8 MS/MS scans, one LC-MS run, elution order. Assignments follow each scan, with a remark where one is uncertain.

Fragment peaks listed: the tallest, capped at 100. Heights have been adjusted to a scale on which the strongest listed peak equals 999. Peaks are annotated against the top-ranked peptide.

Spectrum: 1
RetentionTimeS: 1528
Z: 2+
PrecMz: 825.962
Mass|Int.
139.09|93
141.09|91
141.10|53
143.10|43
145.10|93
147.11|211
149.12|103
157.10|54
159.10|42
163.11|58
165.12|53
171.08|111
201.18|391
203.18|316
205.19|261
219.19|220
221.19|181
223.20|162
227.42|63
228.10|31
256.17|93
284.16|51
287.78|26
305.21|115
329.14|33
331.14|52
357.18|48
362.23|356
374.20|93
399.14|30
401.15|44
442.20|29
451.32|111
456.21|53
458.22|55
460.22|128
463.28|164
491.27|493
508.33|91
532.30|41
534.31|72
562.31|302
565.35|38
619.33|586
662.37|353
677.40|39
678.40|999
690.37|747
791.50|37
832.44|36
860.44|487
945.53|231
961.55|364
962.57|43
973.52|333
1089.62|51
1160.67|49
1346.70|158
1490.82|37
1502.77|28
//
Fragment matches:
171.08 → P[Oxidation]G internal
228.10 → P[Oxidation]GG internal
284.16 → P[Oxidation]GI internal
305.21 → intact tag
362.23 → b1
451.32 → y1
463.28 → a2
491.27 → b2
508.33 → y2
534.31 → a3
562.31 → b3
565.35 → y3
619.33 → b4
662.37 → a5
678.40 → y4
690.37 → b5
791.50 → y5
832.44 → a7
860.44 → b7
961.55 → y7
973.52 → b8
1089.62 → y9
1160.67 → y10
ID: [iTRAQ8plex]-GEAGAP[Oxidation]GIP[Oxidation]GGK[iTRAQ8plex] 75%

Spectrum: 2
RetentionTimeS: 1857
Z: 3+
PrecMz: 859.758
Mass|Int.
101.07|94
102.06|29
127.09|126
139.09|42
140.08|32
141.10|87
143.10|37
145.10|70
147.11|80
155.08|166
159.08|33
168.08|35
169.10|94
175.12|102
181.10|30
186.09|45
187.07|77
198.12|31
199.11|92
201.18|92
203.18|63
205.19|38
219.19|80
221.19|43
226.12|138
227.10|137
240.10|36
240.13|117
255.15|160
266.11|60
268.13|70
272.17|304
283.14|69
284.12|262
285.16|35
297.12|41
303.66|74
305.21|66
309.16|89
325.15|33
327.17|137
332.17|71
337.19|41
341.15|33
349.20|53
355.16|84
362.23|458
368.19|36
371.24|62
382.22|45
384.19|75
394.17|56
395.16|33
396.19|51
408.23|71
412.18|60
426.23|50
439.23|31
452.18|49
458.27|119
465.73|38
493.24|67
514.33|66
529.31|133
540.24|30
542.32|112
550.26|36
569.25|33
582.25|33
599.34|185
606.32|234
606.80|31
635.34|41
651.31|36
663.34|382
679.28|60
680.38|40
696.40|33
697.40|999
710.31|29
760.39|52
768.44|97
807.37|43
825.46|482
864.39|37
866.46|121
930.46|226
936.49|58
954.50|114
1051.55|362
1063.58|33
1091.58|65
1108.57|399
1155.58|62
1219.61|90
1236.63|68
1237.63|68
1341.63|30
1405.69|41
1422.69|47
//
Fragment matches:
101.07 → immonium Q
102.06 → immonium E
127.09 → GP-28 internal
155.08 → GP internal
159.08 → AS internal
169.10 → AP internal
175.12 → y1
186.09 → QG internal
187.07 → GE internal
198.12 → PQ-28 internal
199.11 → PE-28 internal
226.12 → PQ internal
227.10 → PE internal
240.13 → APA internal
255.15 → y2-17
266.11 → GPE-18 internal
268.13 → GPP[Oxidation] internal
272.17 → y2
283.14 → GPQ internal
284.12 → GPE internal
305.21 → intact tag
325.15 → GPP[Oxidation]G internal
327.17 → PAAS internal
341.15 → GPEG internal
349.20 → y7^2+
355.16 → PEGA internal
362.23 → b1
371.24 → y3
396.19 → P[Oxidation]GPQ internal
412.18 → PQGE internal
426.23 → PAASV internal
458.27 → y4
493.24 → PP[Oxidation]GPQ internal
529.31 → y5
542.32 → b3-64
550.26 → PP[Oxidation]GPQG internal
582.25 → P[Oxidation]GPQGE internal
599.34 → b4-64
606.32 → b3
663.34 → b4
680.38 → y7-17
696.40 → b5-64
697.40 → y7
760.39 → b5
768.44 → y8
825.46 → y9
866.46 → b7-64
930.46 → b7
936.49 → y10-18
954.50 → y10
1051.55 → y11
1091.58 → b9-64
1108.57 → y12
1155.58 → b9
1219.61 → y13-17
1236.63 → y13
1237.63 → y13 isotope
1341.63 → b11
1405.69 → y15-17
1422.69 → y15
ID: [iTRAQ8plex]-GPM[Oxidation]GPP[Oxidation]GPQGEQGPEGAPAASVPR 50%; or [iTRAQ8plex]-GP[Oxidation]MGPP[Oxidation]GPQGEQGPEGAPAASVPR 25%
Localization is not certain.

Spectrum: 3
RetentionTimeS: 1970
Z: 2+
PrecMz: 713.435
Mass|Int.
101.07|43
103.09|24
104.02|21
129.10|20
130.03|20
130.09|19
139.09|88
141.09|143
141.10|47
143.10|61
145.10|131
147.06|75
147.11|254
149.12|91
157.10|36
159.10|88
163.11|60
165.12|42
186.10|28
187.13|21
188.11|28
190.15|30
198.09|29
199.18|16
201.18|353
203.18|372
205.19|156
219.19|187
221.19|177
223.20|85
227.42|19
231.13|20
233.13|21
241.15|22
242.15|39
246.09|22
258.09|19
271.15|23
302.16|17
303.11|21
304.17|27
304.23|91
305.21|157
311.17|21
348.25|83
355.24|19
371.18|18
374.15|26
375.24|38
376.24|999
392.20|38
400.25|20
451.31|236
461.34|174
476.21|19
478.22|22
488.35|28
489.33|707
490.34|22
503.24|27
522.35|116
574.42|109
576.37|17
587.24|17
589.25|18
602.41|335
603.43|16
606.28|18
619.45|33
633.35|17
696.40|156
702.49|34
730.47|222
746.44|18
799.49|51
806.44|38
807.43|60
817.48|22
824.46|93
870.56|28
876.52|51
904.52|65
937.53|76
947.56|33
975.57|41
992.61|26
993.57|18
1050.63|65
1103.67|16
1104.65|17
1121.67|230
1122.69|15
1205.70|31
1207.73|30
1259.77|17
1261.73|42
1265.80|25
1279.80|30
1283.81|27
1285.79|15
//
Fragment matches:
101.07 → immonium Q
242.15 → IQ internal
305.21 → intact tag
348.25 → a1
376.24 → b1
451.31 → y1
461.34 → a2
489.33 → b2
522.35 → y2
574.42 → a3
602.41 → b3
696.40 → y3
730.47 → b4
806.44 → y4-18
807.43 → y4-17
824.46 → y4
876.52 → a5
904.52 → b5
937.53 → y5
1050.63 → y6
ID: [iTRAQ8plex]-ALIQC[Propionamide]AK[iTRAQ8plex] 90%
Mods: an iTRAQ 8-plex tag on the N-terminus, propionamide on C5 and an iTRAQ 8-plex tag on K7 | Order not shown by the fragments: none

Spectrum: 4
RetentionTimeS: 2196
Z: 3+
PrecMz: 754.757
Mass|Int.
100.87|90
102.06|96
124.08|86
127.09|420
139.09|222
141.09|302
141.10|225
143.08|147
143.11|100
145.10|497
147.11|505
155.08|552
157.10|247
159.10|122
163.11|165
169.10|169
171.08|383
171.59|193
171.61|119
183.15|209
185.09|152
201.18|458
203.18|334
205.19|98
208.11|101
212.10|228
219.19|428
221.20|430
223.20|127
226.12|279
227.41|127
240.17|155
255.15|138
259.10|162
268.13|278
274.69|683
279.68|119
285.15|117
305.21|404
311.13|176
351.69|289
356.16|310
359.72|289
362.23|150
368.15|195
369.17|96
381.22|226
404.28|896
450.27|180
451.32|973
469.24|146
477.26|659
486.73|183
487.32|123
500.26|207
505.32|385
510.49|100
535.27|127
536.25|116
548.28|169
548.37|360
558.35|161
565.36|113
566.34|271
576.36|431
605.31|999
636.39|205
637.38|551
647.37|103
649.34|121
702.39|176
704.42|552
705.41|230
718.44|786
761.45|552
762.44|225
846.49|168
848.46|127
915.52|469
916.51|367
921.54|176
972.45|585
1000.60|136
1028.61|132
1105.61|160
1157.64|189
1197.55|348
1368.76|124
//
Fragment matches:
102.06 → immonium E
212.10 → GPG internal
259.10 → SGN internal
285.15 → GNI internal
305.21 → intact tag
356.16 → PSGN internal
404.28 → b1
451.32 → y1
487.32 → b2-18
505.32 → b2
548.37 → a3
558.35 → b3-18
566.34 → y2
576.36 → b3
637.38 → y3
704.42 → b4
761.45 → b5
915.52 → b7
921.54 → y6
1000.60 → a8
1028.61 → b8
1105.61 → y8
1157.64 → b9
ID: [iTRAQ8plex]-VTAQGPGLEPSGNIAN[Deamidated]K[iTRAQ8plex] 85%; or [iTRAQ8plex]-VTAQGPGLEPSGN[Deamidated]IANK[iTRAQ8plex] 10%
Localization is not certain.
Mods: an iTRAQ 8-plex tag on the N-terminus, deamidation on N16 and an iTRAQ 8-plex tag on K17 | Order not shown by the fragments: P6-G7, P10-S11, G12-I14

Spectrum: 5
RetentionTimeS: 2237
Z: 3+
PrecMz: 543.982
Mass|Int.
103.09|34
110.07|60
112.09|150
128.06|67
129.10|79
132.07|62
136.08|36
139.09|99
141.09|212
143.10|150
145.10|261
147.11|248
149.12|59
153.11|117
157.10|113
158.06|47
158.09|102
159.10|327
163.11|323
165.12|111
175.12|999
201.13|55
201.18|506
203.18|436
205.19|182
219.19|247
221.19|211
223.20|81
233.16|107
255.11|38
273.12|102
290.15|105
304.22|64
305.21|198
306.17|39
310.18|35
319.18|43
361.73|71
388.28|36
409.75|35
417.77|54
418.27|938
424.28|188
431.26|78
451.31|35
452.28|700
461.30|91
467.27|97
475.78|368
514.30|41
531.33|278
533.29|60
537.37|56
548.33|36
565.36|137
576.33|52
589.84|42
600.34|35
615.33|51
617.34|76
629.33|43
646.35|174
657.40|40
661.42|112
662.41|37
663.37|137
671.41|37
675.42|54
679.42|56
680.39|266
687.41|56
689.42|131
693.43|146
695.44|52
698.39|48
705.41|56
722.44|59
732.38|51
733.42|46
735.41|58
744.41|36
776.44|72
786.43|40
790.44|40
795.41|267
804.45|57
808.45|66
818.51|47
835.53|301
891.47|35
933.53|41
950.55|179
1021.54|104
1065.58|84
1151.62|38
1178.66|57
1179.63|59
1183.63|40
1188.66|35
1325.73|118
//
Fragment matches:
112.09 → immonium R-17
158.09 → y1-17
175.12 → y1
273.12 → y2-17
290.15 → y2
361.73 → y3^2+
409.75 → y4-17^2+
418.27 → y4^2+
424.28 → a1
452.28 → b1
467.27 → y5-17^2+
475.78 → y5^2+
533.29 → y6^2+
537.37 → a2
548.33 → K[iTRAQ8plex]D internal
565.36 → b2
589.84 → y7^2+
661.42 → N[Deamidated]LK[iTRAQ8plex] internal
680.39 → b3
705.41 → y3-17
722.44 → y3
776.44 → DN[Deamidated]LK[iTRAQ8plex] internal
795.41 → b4
818.51 → y4-17
835.53 → y4
891.47 → b5-17
933.53 → y5-17
950.55 → y5
1065.58 → y6
1178.66 → y7
ID: [iTRAQ8plex]-FIDN[Deamidated]LK[iTRAQ8plex]DR 99%
Mods: an iTRAQ 8-plex tag on the N-terminus, deamidation on N4 and an iTRAQ 8-plex tag on K6 | Order not shown by the fragments: none

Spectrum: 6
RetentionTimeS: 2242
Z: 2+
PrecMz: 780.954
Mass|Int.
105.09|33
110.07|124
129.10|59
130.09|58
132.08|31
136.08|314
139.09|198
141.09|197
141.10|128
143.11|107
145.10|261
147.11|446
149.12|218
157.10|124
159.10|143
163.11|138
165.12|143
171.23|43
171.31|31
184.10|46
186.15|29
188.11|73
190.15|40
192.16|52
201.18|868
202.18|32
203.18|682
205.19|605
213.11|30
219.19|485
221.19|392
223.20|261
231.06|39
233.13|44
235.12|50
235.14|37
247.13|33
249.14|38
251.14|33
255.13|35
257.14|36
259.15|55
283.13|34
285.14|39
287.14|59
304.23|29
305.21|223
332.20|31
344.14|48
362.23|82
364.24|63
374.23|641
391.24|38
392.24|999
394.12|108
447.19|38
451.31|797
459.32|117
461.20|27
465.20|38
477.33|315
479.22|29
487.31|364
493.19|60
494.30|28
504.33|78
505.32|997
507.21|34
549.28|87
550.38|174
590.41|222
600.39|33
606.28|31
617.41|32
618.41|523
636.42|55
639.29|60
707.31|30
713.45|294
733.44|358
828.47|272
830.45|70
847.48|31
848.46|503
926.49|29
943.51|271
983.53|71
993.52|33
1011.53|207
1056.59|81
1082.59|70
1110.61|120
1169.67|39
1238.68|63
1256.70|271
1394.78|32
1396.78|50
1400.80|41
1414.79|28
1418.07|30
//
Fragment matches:
136.08 → immonium Y
231.06 → N[Deamidated]D internal
344.14 → IN[Deamidated]D internal
392.24 → b1
394.12 → N[Deamidated]DY internal
451.31 → y1
477.33 → a2
487.31 → b2-18
493.19 → N[Deamidated]DYV internal
505.32 → b2
550.38 → y2
590.41 → a3
600.39 → b3-18
618.41 → b3
713.45 → y3
733.44 → b4
828.47 → y4
830.45 → b5-18
848.46 → b5
943.51 → y5
983.53 → a6
993.52 → b6-18
1011.53 → b6
1056.59 → y6
1082.59 → a7
1110.61 → b7
1169.67 → y7
ID: [iTRAQ8plex]-SLIN[Deamidated]DYVK[iTRAQ8plex] 99%
Mods: an iTRAQ 8-plex tag on the N-terminus, deamidation on N4 and an iTRAQ 8-plex tag on K8 | Order not shown by the fragments: none

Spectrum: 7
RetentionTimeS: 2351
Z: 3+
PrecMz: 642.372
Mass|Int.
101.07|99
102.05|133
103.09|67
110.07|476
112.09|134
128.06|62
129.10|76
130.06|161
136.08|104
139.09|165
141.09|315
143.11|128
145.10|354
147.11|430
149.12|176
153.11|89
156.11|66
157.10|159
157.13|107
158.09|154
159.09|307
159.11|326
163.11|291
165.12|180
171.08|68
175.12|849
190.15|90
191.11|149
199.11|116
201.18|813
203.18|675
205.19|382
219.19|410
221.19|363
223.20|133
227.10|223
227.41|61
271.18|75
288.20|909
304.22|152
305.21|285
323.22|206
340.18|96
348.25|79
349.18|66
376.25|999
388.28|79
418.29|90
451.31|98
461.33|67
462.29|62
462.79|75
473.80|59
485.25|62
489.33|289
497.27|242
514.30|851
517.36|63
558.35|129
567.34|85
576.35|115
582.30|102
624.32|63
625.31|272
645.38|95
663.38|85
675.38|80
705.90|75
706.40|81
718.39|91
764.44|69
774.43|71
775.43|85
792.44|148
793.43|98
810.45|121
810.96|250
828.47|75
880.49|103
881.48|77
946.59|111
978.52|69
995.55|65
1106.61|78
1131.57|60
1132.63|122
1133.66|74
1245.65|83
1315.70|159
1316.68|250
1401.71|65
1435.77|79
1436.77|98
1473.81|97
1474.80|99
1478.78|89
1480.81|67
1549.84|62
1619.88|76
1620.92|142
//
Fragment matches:
102.05 → immonium E
112.09 → immonium R-17
158.09 → y1-17
159.09 → immonium W
175.12 → y1
271.18 → y2-17
288.20 → y2
340.18 → PEI internal
348.25 → a1
376.25 → b1
461.33 → a2
473.80 → y5^2+
489.33 → b2
497.27 → y4-17
514.30 → y4
558.35 → b3-18
576.35 → b3
645.38 → b4-18
663.38 → b4
705.90 → b7^2+
706.40 → b7^2+ isotope
718.39 → y9^2+
764.44 → a5
774.43 → b5-18
775.43 → b5-18 isotope
792.44 → b5
810.45 → b9-17^2+
810.96 → b9-17^2+ isotope
946.59 → y5
978.52 → b6
1435.77 → y9
1436.77 → y9 isotope
1619.88 → b9-17
ID: [iTRAQ8plex]-ALSSEWK[iTRAQ8plex]PEIR via the M+1 peak 99%
Mods: an iTRAQ 8-plex tag on the N-terminus and an iTRAQ 8-plex tag on K7 | Order not shown by the fragments: P8-E9

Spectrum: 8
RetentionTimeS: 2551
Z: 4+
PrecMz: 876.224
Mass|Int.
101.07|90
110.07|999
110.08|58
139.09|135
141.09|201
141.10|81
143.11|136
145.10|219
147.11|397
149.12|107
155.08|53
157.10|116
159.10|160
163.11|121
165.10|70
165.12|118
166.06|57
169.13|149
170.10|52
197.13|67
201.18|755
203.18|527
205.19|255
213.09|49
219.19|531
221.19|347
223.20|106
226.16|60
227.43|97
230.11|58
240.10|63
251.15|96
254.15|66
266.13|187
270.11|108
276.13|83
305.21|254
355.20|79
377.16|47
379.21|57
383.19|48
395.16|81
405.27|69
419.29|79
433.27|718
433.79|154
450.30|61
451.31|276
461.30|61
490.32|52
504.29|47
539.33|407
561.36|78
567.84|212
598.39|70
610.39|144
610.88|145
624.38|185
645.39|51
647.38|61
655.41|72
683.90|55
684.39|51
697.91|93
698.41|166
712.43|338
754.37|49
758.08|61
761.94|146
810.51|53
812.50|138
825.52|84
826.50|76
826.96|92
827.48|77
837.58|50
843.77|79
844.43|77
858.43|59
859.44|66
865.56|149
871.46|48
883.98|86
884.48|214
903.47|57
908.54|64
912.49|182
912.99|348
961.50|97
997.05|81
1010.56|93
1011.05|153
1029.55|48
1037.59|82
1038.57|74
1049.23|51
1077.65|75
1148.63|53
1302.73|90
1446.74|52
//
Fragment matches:
101.07 → immonium Q
110.07 → immonium H
254.15 → GPV internal
270.11 → PDG internal
305.21 → intact tag
383.19 → PDGI internal
395.16 → HQE internal
405.27 → a1
433.27 → b1
451.31 → y1
539.33 → b4^2+
567.84 → b5^2+
598.39 → y2
624.38 → b6^2+
645.39 → K[iTRAQ8plex]PD internal
655.41 → y3
697.91 → b7^2+
698.41 → b7^2+ isotope
712.43 → y4
761.94 → b8^2+
825.52 → y5
837.58 → a2
865.56 → b2
883.98 → b10^2+
884.48 → b10^2+ isotope
903.47 → b11-18^2+
908.54 → y6-64
912.49 → b11^2+
912.99 → b11^2+ isotope
1010.56 → b13^2+
1037.59 → y7-64
1077.65 → b4
ID: [iTRAQ8plex]-QK[iTRAQ8plex]PDGIFQEDGPVIHQEM[Oxidation]IGGFK[iTRAQ8plex] via the M+3 peak 75%; or [iTRAQ8plex]-QK[iTRAQ8plex]PDGIFQEDGP[Oxidation]VIHQEMIGGFK[iTRAQ8plex] via the M+3 peak 15%; or [iTRAQ8plex]-QK[iTRAQ8plex]PDGIFQ[Deamidated]EDGPVIHQEM[Oxidation]IGGFK[iTRAQ8plex] via the M+2 peak 5%

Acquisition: The sample is from Capra hircus. The study compares ovarian protein abundance between prepubertal and pubertal goats of an indigenous breed to find proteins linked to puberty onset. Left ovaries from three prepubertal and three pubertal goats were labelled with iTRAQ, pooled and analysed together by LC-MS/MS. Sample details: strain: Anhui white goat; material: ovary; itraq mix: prepubertal and pubertal ovaries. Proteins were proteolysed with trypsin. Source instrument: Q Exactive HF.